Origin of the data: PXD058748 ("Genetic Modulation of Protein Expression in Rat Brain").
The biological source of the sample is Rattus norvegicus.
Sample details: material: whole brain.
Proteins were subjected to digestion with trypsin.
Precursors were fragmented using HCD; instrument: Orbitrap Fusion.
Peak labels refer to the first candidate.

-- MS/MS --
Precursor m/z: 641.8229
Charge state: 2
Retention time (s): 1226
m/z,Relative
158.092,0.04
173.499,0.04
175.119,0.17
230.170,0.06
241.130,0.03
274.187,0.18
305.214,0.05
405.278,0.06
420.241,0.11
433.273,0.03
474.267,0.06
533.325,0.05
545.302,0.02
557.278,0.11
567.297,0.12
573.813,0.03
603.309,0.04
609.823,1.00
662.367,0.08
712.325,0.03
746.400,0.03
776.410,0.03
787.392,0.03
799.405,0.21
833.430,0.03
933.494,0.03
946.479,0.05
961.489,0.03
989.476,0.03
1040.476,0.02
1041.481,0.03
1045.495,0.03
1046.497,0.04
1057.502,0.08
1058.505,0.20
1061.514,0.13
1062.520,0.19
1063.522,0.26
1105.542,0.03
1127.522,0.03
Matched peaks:
175.12,y_1
420.24,b_1
533.33,b_2
662.37,b_3
776.41,b_4
833.43,b_5
961.49,b_6
158.09,y_1-NH3
557.28,y_5-CH4SO
799.41,y_7-CH4SO
933.49,a_6
609.82,parent-CH4SO 2+
305.21,intact tag
Likeliest peptide: [+304.2071]-DLENGQM[+15.9949]R (90%)
Modifications: a TMTpro tag on the N-terminus and oxidation on M7 | Error: +0.4 ppm | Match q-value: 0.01 | Observed mass: 1281.631 Da | Stretches of unproven order: none